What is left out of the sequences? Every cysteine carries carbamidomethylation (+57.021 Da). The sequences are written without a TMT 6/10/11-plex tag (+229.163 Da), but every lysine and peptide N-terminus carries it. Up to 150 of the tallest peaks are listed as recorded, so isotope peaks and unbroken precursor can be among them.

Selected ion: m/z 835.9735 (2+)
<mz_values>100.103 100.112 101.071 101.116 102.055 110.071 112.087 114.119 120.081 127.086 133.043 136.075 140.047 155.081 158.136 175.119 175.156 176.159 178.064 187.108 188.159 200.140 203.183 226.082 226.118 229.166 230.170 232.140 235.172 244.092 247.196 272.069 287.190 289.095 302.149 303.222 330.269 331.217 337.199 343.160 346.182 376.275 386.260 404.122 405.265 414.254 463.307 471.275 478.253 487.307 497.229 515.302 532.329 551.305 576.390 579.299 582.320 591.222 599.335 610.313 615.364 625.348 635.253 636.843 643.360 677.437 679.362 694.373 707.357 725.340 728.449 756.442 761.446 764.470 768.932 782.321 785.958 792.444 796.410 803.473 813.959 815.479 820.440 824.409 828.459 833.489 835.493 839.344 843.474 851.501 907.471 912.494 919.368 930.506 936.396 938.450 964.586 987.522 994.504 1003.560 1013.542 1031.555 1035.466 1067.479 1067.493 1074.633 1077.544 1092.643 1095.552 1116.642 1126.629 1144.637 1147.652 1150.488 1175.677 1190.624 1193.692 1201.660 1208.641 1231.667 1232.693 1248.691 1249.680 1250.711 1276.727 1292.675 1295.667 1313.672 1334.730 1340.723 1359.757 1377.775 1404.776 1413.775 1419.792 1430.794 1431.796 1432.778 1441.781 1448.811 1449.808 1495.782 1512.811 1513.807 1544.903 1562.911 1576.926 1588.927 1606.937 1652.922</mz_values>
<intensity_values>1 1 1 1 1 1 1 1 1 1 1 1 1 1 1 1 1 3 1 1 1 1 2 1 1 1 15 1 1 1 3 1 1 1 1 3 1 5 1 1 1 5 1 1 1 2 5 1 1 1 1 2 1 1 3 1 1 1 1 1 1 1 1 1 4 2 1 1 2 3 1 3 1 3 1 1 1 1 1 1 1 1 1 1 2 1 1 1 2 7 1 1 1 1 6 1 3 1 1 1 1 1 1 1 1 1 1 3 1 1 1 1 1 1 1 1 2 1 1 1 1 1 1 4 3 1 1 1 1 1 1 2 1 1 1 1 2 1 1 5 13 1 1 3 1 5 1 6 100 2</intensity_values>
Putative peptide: TM(ox)TQLSSTLSK
Confidence: very strong, 99%
PTMs: oxidation on M2; Theoretical neutral mass: 1669.9326 Da; Precursor mass error: -0.1 ppm; Source protein: EF-hand domain-containing protein (NEMVEDRAFT_v1g160849, A7RN85); Taxon: Nematostella vectensis; Order not shown by the fragments: none
Marked peaks: 101.071 immonium Q, 230.170 intact tag, 303.222 a1, 331.217 b1, 376.275 y1, 414.254 b2-CH4SO, 463.307 y2, 478.253 b2, 515.302 b3-CH4SO, 551.305 a3, 576.390 y3, 579.299 b3, 643.360 b4-CH4SO, 677.437 y4, 679.362 a4, 707.357 b4, 756.442 b5-CH4SO, 764.470 y5, 792.444 a5, 820.440 b5, 833.489 y6-H2O, 843.474 b6-CH4SO, 851.501 y6, 907.471 b6, 930.506 b7-CH4SO, 964.586 y7, 994.504 b7, 1031.555 b8-CH4SO, 1074.633 y8-H2O, 1077.544 b8-H2O, 1092.643 y8, 1095.552 b8, 1144.637 b9-CH4SO, 1175.677 y9-H2O, 1190.624 b9-H2O, 1193.692 y9, 1208.641 b9, 1231.667 b10-CH4SO, 1276.727 y10-CH4SO, 1295.667 b10, 1340.723 y10

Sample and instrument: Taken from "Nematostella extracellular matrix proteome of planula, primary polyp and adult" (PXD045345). The sample material stems from Nematostella vectensis. Mesoglea decellularized with N-lauryl-sarcosinate and water washes; proteins solubilized in 1 M DTT at 90 °C, TCA precipitated, SP3 trypsin digestion, TMT10plex labelling pooled as TMT9plex, offline high pH RP fractionation, LC-MS/MS on Q Exactive. Sample details: material: decellularized mesoglea (extracellular matrix). Enzyme: trypsin. Instrument for these spectra: Q Exactive.